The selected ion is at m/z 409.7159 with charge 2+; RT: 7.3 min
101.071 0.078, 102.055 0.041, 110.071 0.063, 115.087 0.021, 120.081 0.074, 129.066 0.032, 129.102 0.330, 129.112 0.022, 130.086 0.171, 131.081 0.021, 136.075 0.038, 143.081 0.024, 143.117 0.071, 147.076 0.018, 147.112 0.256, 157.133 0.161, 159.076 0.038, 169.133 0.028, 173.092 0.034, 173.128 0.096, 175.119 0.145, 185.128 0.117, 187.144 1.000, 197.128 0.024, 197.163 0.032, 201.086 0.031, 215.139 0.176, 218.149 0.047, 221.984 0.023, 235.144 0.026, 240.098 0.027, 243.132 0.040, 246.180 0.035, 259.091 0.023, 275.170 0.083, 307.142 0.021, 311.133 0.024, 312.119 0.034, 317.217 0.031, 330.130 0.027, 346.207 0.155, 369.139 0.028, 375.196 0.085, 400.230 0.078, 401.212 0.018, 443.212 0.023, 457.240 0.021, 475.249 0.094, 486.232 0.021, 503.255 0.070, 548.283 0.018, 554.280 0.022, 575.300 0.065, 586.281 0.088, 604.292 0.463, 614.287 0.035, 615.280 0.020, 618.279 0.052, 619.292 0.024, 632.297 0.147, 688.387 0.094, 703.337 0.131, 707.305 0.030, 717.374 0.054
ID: TLEEAGAK (high, 99%)
Chemical formula: C34H59N9O14
Monoisotopic mass: 817.4181 Da
Error: -1.1 ppm
Share of listed intensity explained: 61%
Cleavages seen: 7 of 7
Stretches of unproven order: none
Peak annotations: 147.112 is y1; 218.149 is y2; 275.170 is y3; 346.207 is y4; 475.249 is y5; 604.292 is y6; 717.374 is y7; 215.139 is b2; 129.102 is y1-H2O; 130.086 is y1-NH3; 457.240 is y5-H2O; 586.281 is y6-H2O; 197.128 is b2-H2O; 187.144 is a2; 101.071 is int(AG-CO); 129.066 is int(AG); 173.092 is int(EA-CO); 201.086 is int(EA); 243.132 is int(LE); 259.091 is int(EE); 312.119 is int(EEA-H2O); 330.130 is int(EEA); 443.212 is int(LEEA); 102.055 is E immonium

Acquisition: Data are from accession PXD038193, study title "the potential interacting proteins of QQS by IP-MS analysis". Taxon: Arabidopsis thaliana. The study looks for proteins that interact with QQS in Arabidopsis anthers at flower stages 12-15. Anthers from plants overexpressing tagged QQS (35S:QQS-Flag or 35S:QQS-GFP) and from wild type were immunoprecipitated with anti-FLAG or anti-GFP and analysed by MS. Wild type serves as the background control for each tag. Experimental condition: material: anthers; time: flower stage 12-15; genotype: QQS overexpression (35S:QQS-GFP); extract: anti-GFP immunoprecipitation. Proteins were digested with trypsin. Run on LTQ, fragmented with HCD.